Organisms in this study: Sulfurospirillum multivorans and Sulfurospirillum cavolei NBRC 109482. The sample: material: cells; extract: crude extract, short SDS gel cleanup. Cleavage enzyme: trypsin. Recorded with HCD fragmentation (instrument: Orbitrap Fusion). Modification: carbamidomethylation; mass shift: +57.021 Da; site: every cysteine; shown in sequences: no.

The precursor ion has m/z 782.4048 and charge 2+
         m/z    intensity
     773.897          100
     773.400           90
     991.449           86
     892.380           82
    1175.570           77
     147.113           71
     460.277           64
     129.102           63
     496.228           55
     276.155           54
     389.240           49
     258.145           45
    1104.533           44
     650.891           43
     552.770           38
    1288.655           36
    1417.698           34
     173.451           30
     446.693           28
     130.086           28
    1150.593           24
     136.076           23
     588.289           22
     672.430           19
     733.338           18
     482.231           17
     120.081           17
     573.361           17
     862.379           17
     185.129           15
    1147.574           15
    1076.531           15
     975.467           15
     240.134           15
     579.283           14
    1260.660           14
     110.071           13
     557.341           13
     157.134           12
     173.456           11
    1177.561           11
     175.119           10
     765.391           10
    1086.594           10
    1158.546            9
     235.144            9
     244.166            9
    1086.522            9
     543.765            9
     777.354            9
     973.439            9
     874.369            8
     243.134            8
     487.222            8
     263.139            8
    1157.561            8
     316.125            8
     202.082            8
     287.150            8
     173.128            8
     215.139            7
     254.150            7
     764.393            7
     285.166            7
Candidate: QRESFEDVIALEK, firm, 99%
Modified residues: none | Elemental formula: C68H110N18O24 | Calculated mass: 1562.7940 Da | Error: +0.6 ppm | Explained intensity: 80% | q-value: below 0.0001
Identified fragments:
  120.081 Imm-F
  129.102 y1-H2O
  130.086 y1-NH3
  147.113 y1
  157.134 internal IA-CO
  185.129 internal IA
  215.139 internal LE-CO
  243.134 internal LE
  258.145 y2-H2O
  276.155 y2
  285.166 b2
  389.240 y3
  446.693 b7^2
  460.277 y4
  487.222 b8-H2O^2
  496.228 b8^2
  543.765 b9-H2O^2
  552.770 b9^2
  573.361 y5
  579.283 b10-H2O^2
  588.289 b10^2
  672.430 y6
  773.400 precursor-H2O^2
  773.897 precursor-NH3^2
  777.354 b6
  874.369 b7-H2O
  892.380 b7
  973.439 b8-H2O
  991.449 b8
  1076.531 a9
  1086.522 b9-H2O
  1104.533 b9
  1147.574 a10
  1150.593 y10
  1157.561 b10-H2O
  1158.546 b10-NH3
  1175.570 b10
  1260.660 a11
  1288.655 b11
  1417.698 b12